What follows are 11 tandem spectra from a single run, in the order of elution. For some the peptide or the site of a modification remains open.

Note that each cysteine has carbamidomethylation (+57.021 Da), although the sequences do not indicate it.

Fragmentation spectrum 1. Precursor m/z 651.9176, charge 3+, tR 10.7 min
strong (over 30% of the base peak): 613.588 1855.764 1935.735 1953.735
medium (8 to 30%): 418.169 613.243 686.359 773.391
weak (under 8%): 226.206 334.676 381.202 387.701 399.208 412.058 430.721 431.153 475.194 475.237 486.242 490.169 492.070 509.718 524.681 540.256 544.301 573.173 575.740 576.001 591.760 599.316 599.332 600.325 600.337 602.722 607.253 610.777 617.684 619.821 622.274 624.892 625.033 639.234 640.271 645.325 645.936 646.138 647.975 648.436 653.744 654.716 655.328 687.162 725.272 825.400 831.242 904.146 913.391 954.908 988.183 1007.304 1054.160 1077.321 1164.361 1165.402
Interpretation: ERGS(+79.97)QSS(+79.97)DSSSSLSSHR
Probability: 0.30
Lower-ranked matches: ERGSQS(+79.97)S(+79.97)DSSSSLSSHR, 0.25; ERGS(+79.97)QS(+79.97)SDSSSSLSSHR, 0.10; ERGS(+79.97)QSSDS(+79.97)SSSLSSHR, 0.10
Peaks accounted for (top candidate):
mz,ion
334.676,y6-H2O²⁺
381.202,y3-H2O
399.208,y3
430.721,y8²⁺
486.242,y4
540.256,b5-H3PO4
599.332,y5
686.359,y6
725.272,b6
773.391,y7
1007.304,b8
1953.735,prec

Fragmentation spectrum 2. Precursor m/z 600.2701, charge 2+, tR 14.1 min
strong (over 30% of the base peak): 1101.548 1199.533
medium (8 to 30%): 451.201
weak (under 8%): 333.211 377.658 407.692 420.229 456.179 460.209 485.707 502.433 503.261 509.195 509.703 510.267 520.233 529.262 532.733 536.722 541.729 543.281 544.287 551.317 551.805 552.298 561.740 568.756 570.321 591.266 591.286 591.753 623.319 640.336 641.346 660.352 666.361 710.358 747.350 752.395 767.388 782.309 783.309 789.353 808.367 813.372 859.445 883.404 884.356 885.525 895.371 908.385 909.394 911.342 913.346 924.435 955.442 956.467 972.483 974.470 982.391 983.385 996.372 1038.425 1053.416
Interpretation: S(+79.97)RESLEEAAK
Probability: 0.50
Lower-ranked matches: SRES(+79.97)LEEAAK, 0.40
Organism: Homo sapiens
Peaks accounted for (top candidate):
mz,ion
456.179,b7²⁺
529.262,y5-H2O
591.266,prec-H2O²⁺
591.753,prec-NH3²⁺
660.352,y6
782.309,b6
813.372,b7-H3PO4
911.342,b7
955.442,b9-H3PO4
982.391,b8
1053.416,b9
1199.533,prec

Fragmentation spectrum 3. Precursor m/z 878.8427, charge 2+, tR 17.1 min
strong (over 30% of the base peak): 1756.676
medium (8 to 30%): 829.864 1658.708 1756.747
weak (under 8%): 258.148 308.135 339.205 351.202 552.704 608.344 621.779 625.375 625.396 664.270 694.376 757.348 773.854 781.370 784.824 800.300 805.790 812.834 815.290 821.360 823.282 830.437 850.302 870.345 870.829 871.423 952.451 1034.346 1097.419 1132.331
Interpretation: THS(+79.97)LCNGDS(+79.97)PGPVQK
Probability: 0.50
Lower-ranked matches: T(+79.97)HSLCNGDS(+79.97)PGPVQK, 0.40
Organism: Homo sapiens
Peaks accounted for (top candidate):
mz,ion
258.148,y2-NH3
308.135,b3-H3PO4
608.344,y6-NH3
625.375,y6
694.376,y7-H3PO4
805.790,b14²⁺
829.864,prec-H3PO4²⁺
850.302,b7
870.345,prec-NH3²⁺
1034.346,b9-H3PO4
1132.331,b9
1756.676,prec

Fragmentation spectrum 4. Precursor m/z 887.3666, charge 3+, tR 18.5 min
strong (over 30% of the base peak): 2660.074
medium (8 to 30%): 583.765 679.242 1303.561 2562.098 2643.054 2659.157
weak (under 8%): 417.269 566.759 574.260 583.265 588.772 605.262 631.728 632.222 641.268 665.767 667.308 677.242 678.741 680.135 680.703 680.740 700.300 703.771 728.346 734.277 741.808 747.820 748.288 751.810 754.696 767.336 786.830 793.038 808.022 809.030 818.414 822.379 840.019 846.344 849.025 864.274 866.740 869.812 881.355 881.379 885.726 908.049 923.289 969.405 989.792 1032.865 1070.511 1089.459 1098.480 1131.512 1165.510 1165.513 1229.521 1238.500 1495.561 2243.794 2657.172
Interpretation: AS(+79.97)PEPQRENAS(+79.97)PAPGTTAEEAM(+15.99)SR
Probability: 0.60
Peaks accounted for:
mz,ion
574.260,y11-H2O²⁺
583.265,y11²⁺
667.308,y13²⁺
703.771,b12-H2O²⁺
741.808,y14-H2O²⁺
747.820,b14-H3PO4²⁺
748.288,b13²⁺
808.022,y22³⁺
846.344,b7
881.355,prec-H2O³⁺
1089.459,y20-H2O²⁺
1098.480,y20²⁺
1165.513,y11
1495.561,b13
2660.074,prec

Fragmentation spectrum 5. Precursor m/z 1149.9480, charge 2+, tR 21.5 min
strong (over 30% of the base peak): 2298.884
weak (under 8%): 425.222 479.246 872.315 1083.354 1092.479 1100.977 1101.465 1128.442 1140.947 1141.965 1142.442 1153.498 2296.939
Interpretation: VSTHSQEMDSGTEY(+79.97)GMGSSTK
Probability: 0.30
Lower-ranked matches: VSTHSQEMDS(+79.97)GTEYGMGSSTK, 0.10; VSTHSQEMDSGT(+79.97)EYGMGSSTK, 0.10; VSTHS(+79.97)QEMDSGTEYGMGSSTK, 0.05
Peaks accounted for (top candidate):
mz,ion
425.222,b4
479.246,y5
1100.977,prec-H3PO4²⁺
1140.947,prec-H2O²⁺
1142.442,b11-NH3
2298.884,prec

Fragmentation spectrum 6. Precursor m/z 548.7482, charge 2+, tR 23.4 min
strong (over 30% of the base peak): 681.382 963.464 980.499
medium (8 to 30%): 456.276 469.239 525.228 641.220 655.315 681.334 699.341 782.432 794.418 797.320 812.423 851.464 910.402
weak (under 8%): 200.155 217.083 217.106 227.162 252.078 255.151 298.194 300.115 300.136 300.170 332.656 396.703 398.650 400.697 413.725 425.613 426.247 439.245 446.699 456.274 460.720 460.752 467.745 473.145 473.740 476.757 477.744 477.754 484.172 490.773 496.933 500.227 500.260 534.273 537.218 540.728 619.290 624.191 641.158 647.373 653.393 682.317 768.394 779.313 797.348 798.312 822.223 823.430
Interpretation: WIRPQTS(+79.97)E
Probability: 0.98
Chemical formula: C45H70N13O17P
Monoisotopic mass: 1095.4750 Da
Precursor error: +6.2 ppm
Backbone bonds with an ion: 5 of 7
Organism: Homo sapiens
Peaks accounted for:
mz,ion
217.083,y2-H3PO4
300.170,b2
439.245,b3-NH3
446.699,y7-H2O²⁺
456.274,b3
624.191,y5-NH3
641.220,y5
653.393,a5
681.382,b5
699.341,y6-H3PO4
779.313,y6-H2O
782.432,b6
797.320,y6
812.423,y7-H3PO4
851.464,b7-H3PO4
910.402,y7

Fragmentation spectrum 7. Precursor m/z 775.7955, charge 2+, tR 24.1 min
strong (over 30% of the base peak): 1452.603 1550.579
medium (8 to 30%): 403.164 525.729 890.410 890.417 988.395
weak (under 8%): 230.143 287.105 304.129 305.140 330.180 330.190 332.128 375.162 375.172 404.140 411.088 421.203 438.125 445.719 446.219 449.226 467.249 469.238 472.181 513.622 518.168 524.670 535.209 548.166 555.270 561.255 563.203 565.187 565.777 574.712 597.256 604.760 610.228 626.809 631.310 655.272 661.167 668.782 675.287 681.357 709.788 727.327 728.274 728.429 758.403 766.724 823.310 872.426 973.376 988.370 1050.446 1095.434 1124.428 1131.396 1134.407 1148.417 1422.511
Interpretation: (-17.03)-QGYACPYYHNS(+79.97)K
Probability: 0.90
Chemical formula: C66H88N17O23PS
Monoisotopic mass: 1549.5697 Da
Precursor error: +4.3 ppm
Backbone bonds with an ion: 4 of 11
Organism: Homo sapiens
Peaks accounted for:
mz,ion
304.129,a3
330.180,y3-H3PO4
332.128,b3
403.164,b4
445.719,y7-H3PO4²⁺
525.729,y8-H3PO4²⁺
561.255,y9-H3PO4²⁺
574.712,y8²⁺
610.228,y9²⁺
675.287,internal PYYHN
728.274,y5
823.310,b7
890.417,y7-H3PO4
988.395,y7
1050.446,y8-H3PO4
1131.396,y8-NH3
1148.417,y8
1422.511,y11-NH3
1550.579,prec

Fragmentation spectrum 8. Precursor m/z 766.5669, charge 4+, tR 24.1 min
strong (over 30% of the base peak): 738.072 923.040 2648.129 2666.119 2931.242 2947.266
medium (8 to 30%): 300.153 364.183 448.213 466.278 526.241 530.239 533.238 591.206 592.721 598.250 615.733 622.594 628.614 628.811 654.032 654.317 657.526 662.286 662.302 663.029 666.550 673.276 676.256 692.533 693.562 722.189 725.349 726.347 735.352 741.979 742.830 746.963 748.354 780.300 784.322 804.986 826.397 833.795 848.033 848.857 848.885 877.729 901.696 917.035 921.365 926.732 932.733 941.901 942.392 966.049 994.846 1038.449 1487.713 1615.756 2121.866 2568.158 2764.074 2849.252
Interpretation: VAEPGAEATS(+79.97)STGEES(+79.97)GSEHPPAVPMHNK
Probability: 0.30
Lower-ranked matches: VAEPGAEATS(+79.97)STGEESGS(+79.97)EHPPAVPMHNK, 0.20; VAEPGAEATSS(+79.97)TGEES(+79.97)GSEHPPAVPMHNK, 0.10; VAEPGAEATSS(+79.97)TGEESGS(+79.97)EHPPAVPMHNK, 0.05
Peaks accounted for (top candidate):
mz,ion
300.153,b3
628.811,y11²⁺
654.317,b7
725.349,b8
735.352,y14-H3PO4²⁺
780.300,y21³⁺
826.397,b9
848.857,y15²⁺
941.901,y17²⁺
2666.119,y26-H3PO4
2764.074,y26

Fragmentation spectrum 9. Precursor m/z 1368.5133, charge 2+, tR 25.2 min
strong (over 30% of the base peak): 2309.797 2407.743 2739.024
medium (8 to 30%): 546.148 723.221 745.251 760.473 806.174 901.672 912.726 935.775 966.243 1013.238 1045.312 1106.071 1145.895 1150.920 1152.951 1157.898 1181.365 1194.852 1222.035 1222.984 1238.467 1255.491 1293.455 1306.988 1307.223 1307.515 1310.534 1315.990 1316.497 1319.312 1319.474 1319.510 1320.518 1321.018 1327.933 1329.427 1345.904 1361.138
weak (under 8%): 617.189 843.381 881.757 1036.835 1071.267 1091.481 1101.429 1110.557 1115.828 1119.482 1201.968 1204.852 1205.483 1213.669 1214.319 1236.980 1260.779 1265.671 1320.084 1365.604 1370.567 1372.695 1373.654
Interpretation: DLSEVSETTES(+79.97)TDVKDSSEAS(+79.97)DSAS
Probability: 0.15
Lower-ranked matches: DLSEVSETTEST(+79.97)DVKDSSEAS(+79.97)DSAS, 0.10; DLSEVSETTES(+79.97)TDVKDSSEASDS(+79.97)AS, 0.10; DLSEVSETTESTDVKDS(+79.97)SEAS(+79.97)DSAS, 0.10
Peaks accounted for (top candidate):
mz,ion
546.148,y5
617.189,y6
843.381,b8-H2O
1091.481,b10
1205.483,y23-H3PO4²⁺
1236.980,b22²⁺
1306.988,b24-H2O²⁺
1315.990,b24²⁺
1316.497,b24²⁺ isotope
1319.510,prec-H3PO4²⁺

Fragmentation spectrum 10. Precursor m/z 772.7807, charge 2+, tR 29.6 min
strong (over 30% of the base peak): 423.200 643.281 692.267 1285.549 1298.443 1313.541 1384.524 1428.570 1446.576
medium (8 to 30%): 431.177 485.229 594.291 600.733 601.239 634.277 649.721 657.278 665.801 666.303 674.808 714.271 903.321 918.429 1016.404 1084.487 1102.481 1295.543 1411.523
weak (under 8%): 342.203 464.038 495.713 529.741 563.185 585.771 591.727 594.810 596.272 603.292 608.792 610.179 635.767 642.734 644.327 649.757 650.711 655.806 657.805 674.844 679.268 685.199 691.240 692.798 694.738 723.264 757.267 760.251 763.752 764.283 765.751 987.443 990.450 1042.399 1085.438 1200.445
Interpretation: VHGEPTS(+79.97)DLS(+79.97)DID
Probability: 0.60
Lower-ranked matches: VHGEPT(+79.97)SDLS(+79.97)DID, 0.40
Organism: Homo sapiens
Peaks accounted for (top candidate):
mz,ion
423.200,b4
431.177,y4-H3PO4
600.733,b11-H3PO4²⁺
603.292,b6-H2O
649.721,b11²⁺
657.278,b12-H3PO4²⁺
757.267,y6
903.321,b8
918.429,b9-H3PO4
1016.404,b9
1085.438,b10-H3PO4
1298.443,b11
1313.541,b12-H3PO4
1411.523,b12

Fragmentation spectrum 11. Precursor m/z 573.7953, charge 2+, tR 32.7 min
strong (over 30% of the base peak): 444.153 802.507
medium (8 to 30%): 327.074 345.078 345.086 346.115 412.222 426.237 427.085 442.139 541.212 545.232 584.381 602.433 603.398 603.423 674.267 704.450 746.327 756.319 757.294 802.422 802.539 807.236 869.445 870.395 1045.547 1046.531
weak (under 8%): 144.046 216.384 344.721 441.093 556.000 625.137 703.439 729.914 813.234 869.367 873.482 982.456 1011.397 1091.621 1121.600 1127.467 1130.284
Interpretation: TY(+79.97)VTQTLLK
Probability: 0.90
Chemical formula: C49H84N11O18P
Monoisotopic mass: 1145.5733 Da
Precursor error: +2.4 ppm
Backbone bonds with an ion: 3 of 8
Organism: Homo sapiens
Peaks accounted for:
mz,ion
327.074,b2-H2O
345.086,b2
444.153,b3
584.381,y5-H2O
703.439,y6
802.507,y7
1045.547,y8

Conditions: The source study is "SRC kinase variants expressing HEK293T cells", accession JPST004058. Source organism: Homo sapiens. Lysate digested with EasyPep Mini kit; phosphopeptides enriched with High-Select TiO2 kit; LC-MS/MS. Conditions of this sample: strain: HEK293T; material: cell lysate; extract: TiO2 phosphopeptide enrichment. Proteins were proteolysed with trypsin.